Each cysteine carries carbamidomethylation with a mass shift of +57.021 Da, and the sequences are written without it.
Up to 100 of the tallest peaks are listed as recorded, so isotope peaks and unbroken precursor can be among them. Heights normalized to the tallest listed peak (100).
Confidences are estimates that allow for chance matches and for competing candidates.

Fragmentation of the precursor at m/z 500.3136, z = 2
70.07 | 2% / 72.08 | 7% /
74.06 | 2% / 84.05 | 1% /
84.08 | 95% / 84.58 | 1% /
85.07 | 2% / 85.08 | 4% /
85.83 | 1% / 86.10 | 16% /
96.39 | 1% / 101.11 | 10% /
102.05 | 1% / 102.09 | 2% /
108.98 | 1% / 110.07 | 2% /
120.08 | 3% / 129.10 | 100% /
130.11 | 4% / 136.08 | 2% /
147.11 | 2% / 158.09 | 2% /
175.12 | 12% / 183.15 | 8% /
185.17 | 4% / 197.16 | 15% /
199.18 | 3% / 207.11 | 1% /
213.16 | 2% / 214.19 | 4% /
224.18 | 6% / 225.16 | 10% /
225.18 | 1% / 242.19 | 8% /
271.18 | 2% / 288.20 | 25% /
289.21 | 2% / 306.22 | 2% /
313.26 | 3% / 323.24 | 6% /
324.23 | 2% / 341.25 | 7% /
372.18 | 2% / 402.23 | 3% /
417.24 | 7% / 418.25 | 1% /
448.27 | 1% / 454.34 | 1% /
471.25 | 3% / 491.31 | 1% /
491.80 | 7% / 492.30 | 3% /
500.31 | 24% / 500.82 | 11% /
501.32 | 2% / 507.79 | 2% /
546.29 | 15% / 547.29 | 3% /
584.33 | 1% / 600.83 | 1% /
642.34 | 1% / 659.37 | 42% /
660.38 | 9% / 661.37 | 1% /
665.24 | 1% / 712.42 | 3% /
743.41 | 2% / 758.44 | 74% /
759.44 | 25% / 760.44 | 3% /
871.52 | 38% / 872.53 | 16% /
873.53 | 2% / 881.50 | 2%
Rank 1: KLVLEEIR - 99%
Mods: none; Formula: C45H82N12O13; Theoretical neutral mass: 998.6124 Da; Intensity explained: 70%; Protein match: Acyl-CoA dehydrogenase (BATR1942_02810, A0ABM5LUK9); Residues: 535-542; Species: Bacillus atrophaeus; Observed mass: 998.613 Da; Order not shown by the fragments: none
What each peak is: 72.08 -> imm V, 84.05 -> imm E-H2O, 84.08 -> imm K-NH3, 85.08 -> imm K-NH3+i, 86.10 -> imm L/I, 101.11 -> a1, 102.05 -> imm E, 158.09 -> y1-NH3, 175.12 -> y1, 185.17 -> internal LV-CO, 213.16 -> internal LV, 214.19 -> a2, 224.18 -> b2-H2O, 225.16 -> b2-NH3, 225.18 -> b2-H2O+i, 242.19 -> b2, 271.18 -> y2-NH3, 288.20 -> y2, 289.21 -> y2+i, 313.26 -> a3, 323.24 -> b3-H2O, 324.23 -> b3-NH3, 341.25 -> b3, 372.18 -> internal LEE, 417.24 -> y3, 418.25 -> y3+i, 454.34 -> b4, 471.25 -> internal VLEE, 491.31 -> parent-H2O^2, 491.80 -> parent-NH3^2, 492.30 -> parent-NH3^2+i, 546.29 -> y4, 547.29 -> y4+i, 642.34 -> y5-NH3, 659.37 -> y5, 660.38 -> y5+i, 712.42 -> b6, 758.44 -> y6, 759.44 -> y6+i, 760.44 -> y6+2i, 871.52 -> y7, 872.53 -> y7+i, 873.53 -> y7+2i

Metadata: Derived from Bacillus atrophaeus ATCC 9372. Proteolysis was carried out with trypsin. Mass spectrometer: Q Exactive HF.